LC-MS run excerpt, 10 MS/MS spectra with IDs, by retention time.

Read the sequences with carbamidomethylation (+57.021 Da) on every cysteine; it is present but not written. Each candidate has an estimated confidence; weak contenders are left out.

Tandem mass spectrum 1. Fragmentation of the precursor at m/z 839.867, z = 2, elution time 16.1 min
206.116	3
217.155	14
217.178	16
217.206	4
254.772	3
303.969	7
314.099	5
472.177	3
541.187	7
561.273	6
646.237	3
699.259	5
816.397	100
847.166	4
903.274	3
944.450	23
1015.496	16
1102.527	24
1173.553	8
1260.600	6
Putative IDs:
1. EDSSSASAQPSAGNASGR (confidence 90%)
PTMs: none
Monoisotopic mass: 1677.7190 Da
Taxon: Danio rerio
Stretches of unproven order: E1-S4, P10-A12, G13-R18
Labelled peaks:
y9: 816.397
y12: 1102.527
y10: 944.450
y11: 1015.496
y13: 1173.553
y14: 1260.600
y6: 561.273
b3-H2O: 314.099
b7-H2O: 646.237

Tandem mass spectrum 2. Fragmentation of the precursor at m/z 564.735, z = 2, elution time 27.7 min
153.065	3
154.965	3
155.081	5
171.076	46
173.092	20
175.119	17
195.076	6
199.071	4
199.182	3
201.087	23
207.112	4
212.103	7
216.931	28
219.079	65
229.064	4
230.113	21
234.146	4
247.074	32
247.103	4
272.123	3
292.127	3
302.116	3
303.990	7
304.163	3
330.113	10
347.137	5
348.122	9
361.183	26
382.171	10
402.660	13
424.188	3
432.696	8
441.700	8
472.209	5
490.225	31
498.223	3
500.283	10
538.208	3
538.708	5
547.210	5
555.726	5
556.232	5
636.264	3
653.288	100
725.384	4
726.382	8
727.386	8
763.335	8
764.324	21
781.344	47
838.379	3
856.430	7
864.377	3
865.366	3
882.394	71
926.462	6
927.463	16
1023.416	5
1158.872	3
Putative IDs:
1. DMTQYEGER (confidence 99%)
PTMs: none
Monoisotopic mass: 1127.4553 Da
Taxon: Danio rerio
Stretches of unproven order: D1-M2
Labelled peaks:
y5: 653.288
y7: 882.394
a2: 219.079
y6: 781.344
b2: 247.074
y4: 490.225
y3: 361.183
internal TQ: 230.113
y6-NH3: 764.324
y1: 175.119
b3-H2O: 330.113
y6-H2O^2: 382.171
b3: 348.122
y7^2: 441.700
y6-H2O: 763.335
y7-H2O^2: 432.696
internal TQ-H2O: 212.103
p-H2O^2 13C: 556.232
p-H2O^2: 555.726
y4-H2O: 472.209
b2-H2O: 229.064
y7-NH3: 865.366
y7-H2O: 864.377
internal QY: 292.127
y2: 304.163
y5-NH3: 636.264

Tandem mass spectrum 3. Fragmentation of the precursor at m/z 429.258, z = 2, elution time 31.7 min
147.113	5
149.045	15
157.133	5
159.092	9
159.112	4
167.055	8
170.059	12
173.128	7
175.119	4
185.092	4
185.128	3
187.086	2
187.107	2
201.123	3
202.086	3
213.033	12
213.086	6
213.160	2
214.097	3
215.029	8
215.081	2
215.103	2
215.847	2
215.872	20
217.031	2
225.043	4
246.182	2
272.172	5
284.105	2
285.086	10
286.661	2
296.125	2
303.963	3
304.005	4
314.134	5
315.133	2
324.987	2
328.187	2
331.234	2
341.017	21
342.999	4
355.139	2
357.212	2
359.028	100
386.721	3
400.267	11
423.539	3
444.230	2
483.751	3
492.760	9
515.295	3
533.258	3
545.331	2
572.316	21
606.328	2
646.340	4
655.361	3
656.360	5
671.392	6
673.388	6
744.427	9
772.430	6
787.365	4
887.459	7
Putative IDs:
1. IAQDVLAK (confidence 90%)
PTMs: none
Monoisotopic mass: 856.5018 Da
Taxon: Danio rerio
Stretches of unproven order: D4-V5, L6-A7
Labelled peaks:
y7: 744.427
y6: 673.388
y6-NH3: 656.360
y1: 147.113
a2: 157.133
y2-NH3: 201.123
b2: 185.128
y3: 331.234
y5: 545.331
Probably mixed in: WDPDTVGDKPR/3 at m/z 429.21, with y1 175.119, y2 272.172, y3 400.267, y4 515.295, y5 572.316, y7 772.430, y8 887.459

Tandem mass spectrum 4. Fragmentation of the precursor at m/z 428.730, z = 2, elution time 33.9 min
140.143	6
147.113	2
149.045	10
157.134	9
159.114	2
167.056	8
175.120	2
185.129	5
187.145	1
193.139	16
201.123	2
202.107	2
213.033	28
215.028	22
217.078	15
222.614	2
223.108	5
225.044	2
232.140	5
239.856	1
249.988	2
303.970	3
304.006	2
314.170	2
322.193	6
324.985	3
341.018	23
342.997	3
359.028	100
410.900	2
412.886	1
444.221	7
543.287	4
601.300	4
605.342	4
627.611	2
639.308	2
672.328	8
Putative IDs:
1. ALEVPDGR (confidence 90%)
PTMs: none
Monoisotopic mass: 855.4450 Da
Taxon: Danio rerio
Stretches of unproven order: A1-L2, P5-D6
Labelled peaks:
a2: 157.134
y6: 672.328
y4: 444.221
b2: 185.129
y2: 232.140
y5: 543.287
y1: 175.120
b3: 314.170
y4^2: 222.614

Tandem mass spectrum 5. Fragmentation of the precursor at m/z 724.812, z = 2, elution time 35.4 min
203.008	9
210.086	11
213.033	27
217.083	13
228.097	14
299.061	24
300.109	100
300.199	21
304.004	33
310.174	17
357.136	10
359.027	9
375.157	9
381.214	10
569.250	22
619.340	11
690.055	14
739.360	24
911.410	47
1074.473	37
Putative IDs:
1. ASSEYGDGLGSDYK (confidence 90%)
PTMs: none
Monoisotopic mass: 1447.6103 Da
Taxon: Danio rerio
Stretches of unproven order: A1-E4, G6-D7, G8-L9, G10-D12, Y13-K14
Labelled peaks:
y9: 911.410
y10: 1074.473
y7: 739.360
y5: 569.250
y2: 310.174
b3-H2O: 228.097
b4-H2O: 357.136
b4: 375.157

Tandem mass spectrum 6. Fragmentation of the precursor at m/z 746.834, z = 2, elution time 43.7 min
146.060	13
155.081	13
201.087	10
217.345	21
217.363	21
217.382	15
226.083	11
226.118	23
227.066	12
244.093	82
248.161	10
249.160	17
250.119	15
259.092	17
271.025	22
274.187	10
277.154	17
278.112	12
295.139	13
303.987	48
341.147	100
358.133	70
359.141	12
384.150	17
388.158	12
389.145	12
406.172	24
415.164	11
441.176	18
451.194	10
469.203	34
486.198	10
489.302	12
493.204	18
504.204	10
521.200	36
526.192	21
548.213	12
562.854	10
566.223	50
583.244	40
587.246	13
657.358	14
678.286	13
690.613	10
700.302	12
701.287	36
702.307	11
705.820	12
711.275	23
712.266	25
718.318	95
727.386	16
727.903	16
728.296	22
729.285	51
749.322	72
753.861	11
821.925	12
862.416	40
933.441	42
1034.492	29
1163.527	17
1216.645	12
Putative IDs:
1. EAEETAIANMEER (confidence 90%)
PTMs: none
Monoisotopic mass: 1491.6511 Da
Taxon: Danio rerio
Stretches of unproven order: E1-A2, A6-I7, N9-R13
Labelled peaks:
y6: 749.322
y8: 933.441
y9: 1034.492
y10: 1163.527
y5: 678.286
b2: 201.087

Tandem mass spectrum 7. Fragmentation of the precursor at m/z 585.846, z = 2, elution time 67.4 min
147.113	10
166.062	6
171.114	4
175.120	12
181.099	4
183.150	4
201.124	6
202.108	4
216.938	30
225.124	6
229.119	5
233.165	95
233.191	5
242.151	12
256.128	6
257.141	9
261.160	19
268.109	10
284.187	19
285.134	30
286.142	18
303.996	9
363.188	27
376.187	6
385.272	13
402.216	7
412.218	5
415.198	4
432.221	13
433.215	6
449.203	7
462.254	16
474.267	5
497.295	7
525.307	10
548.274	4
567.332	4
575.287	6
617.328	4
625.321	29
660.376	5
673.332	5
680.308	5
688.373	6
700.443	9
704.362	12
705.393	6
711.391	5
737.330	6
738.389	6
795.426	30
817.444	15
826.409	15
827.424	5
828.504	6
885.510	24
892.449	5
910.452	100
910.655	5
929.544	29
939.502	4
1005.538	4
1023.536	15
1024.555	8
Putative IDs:
1. LQTQLLALDR (confidence 90%)
PTMs: none
Monoisotopic mass: 1169.6768 Da
Taxon: Danio rerio
Stretches of unproven order: L1-Q2, A7-D9
Labelled peaks:
y8: 929.544
y1: 175.120
b2: 242.151
y6: 700.443
b2-NH3: 225.124
y7: 828.504
y4: 474.267

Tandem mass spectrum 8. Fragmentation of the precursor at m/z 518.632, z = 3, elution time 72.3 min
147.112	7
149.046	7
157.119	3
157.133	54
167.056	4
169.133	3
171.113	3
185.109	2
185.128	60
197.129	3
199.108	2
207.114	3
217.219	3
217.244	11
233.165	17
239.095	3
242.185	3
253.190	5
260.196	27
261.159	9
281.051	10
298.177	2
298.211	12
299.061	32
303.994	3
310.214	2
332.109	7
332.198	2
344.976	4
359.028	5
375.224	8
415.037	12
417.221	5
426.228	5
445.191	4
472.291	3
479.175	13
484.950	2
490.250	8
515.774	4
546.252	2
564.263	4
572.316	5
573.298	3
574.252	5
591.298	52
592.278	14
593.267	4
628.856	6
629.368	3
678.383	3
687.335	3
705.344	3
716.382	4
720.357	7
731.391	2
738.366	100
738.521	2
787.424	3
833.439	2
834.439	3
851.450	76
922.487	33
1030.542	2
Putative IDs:
1. TPVLLGSVAHQIYR (confidence 90%)
PTMs: none
Monoisotopic mass: 1552.8726 Da
Taxon: Danio rerio
Stretches of unproven order: G6-V8, H10-R14
Labelled peaks:
y11^2: 628.856
y10^2: 572.316
y9^2: 515.774
y5: 716.382
y6: 787.424
a2: 171.113
y12^2: 678.383
y9: 1030.542
b3: 298.177
y13^3: 484.950
b2: 199.108
Probably mixed in: LAIFTDDIK/2 at m/z 518.29, with y1 147.112, b2 185.128, y2 260.196, b3 298.211, y3 375.224, y4 490.250, y5 591.298, y6 738.366, y7 851.450, y8 922.487

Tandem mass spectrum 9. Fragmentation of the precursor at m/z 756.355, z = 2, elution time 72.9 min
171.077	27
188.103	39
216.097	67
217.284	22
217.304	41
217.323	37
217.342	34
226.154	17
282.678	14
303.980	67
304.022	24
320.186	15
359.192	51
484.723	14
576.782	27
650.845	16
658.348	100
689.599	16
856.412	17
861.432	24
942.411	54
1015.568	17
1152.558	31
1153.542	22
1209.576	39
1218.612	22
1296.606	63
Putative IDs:
1. NTSGPLSFDSFPDK (confidence 90%)
PTMs: none
Monoisotopic mass: 1510.6940 Da
Taxon: Danio rerio
Stretches of unproven order: N1-T2, P5-L6, S7-F11, P12-K14
Labelled peaks:
b2: 216.097
y12: 1296.606
y8: 942.411
y3: 359.192
a2: 188.103
y11: 1209.576
y10: 1152.558
y10^2: 576.782

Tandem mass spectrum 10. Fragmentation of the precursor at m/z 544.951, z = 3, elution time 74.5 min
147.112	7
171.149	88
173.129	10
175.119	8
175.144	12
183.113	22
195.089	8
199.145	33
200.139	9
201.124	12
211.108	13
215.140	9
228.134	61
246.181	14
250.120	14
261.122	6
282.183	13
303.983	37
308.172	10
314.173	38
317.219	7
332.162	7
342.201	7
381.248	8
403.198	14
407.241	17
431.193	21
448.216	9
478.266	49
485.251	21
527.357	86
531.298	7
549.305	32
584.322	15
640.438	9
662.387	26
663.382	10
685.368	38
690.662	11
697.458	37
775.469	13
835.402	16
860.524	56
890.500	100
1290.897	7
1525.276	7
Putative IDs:
1. GHLVPSDEITVFYR (confidence 90%)
PTMs: none
Monoisotopic mass: 1631.8308 Da
Taxon: Danio rerio
Stretches of unproven order: G1-H2, P5-E8, F12-Y13
Labelled peaks:
y5: 685.368
y3: 485.251
b4: 407.241
b8: 835.402
y4: 584.322
b3: 308.172
y1: 175.119
b2: 195.089
Probably mixed in: VVDLLAPYAK/2 at m/z 544.82, with y1 147.112, b2 199.145, b3 314.173, y4 478.266, y5 549.305, y6 662.387, y7 775.469, y8 890.500

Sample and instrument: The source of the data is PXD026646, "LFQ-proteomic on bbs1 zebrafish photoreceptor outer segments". Sample origin: Danio rerio. Study of the role of Bbs1/BBSome in zebrafish photoreceptor outer segment protein composition. Outer segments were mechanically isolated and sucrose-gradient enriched from adult (5 month) zygotic bbs1 mutants and wild-type sibling controls (4 pooled samples each) and analysed by label-free quantitative proteomics. Conditions of this sample: material: photoreceptor outer segments (retina); genotype: bbs1 knockout; time: adult, 5 months; extract: sucrose gradient enriched outer segments. The protease here was trypsin. The mass spectrometer used was Q Exactive HF, with HCD as the fragmentation method.